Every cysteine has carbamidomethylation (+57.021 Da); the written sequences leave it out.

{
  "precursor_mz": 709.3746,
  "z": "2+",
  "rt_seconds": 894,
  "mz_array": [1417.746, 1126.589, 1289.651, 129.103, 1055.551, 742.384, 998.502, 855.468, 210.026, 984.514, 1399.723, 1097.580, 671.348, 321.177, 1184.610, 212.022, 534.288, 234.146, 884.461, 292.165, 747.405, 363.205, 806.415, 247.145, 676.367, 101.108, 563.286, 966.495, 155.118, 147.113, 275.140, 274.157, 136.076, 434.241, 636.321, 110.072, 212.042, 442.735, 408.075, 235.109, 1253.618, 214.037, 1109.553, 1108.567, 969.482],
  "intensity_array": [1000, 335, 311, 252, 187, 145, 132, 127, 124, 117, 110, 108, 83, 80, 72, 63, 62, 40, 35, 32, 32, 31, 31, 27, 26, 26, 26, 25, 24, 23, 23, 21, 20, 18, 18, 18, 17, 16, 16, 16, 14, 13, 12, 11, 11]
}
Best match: KYAAEIAHNVSSK, firm, 99%
Molecular formula: C62H100N18O20
Calculated monoisotopic mass: 1416.7361 Da
Bonds covered: 12 of 12
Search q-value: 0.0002
Taxon: Acanthamoeba castellanii
Order not fixed by the main ion series: none
Fragment annotation: [(101.108, "a1"), (110.072, "immonium H"), (129.103, "y1-H2O"), (136.076, "immonium Y"), (147.113, "y1"), (234.146, "y2"), (235.109, "int YA"), (274.157, "b2-H2O"), (275.140, "b2-NH3"), (292.165, "b2"), (321.177, "y3"), (363.205, "b3"), (434.241, "b4"), (442.735, "b8++"), (534.288, "y5"), (563.286, "b5"), (636.321, "b12++"), (671.348, "y6"), (676.367, "b6"), (742.384, "y7"), (747.405, "b7"), (855.468, "y8"), (884.461, "b8"), (966.495, "y9-H2O"), (984.514, "y9"), (998.502, "b9"), (1055.551, "y10"), (1097.580, "b10"), (1108.567, "y11-H2O"), (1109.553, "y11-NH3"), (1126.589, "y11"), (1184.610, "b11"), (1253.618, "b12-H2O"), (1289.651, "y12"), (1417.746, "precursor")]

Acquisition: The analysed material came from Acanthamoeba castellanii str. Neff. Experimental condition: strain: Neff; material: purified mature cyst walls. The enzyme used for digestion was trypsin.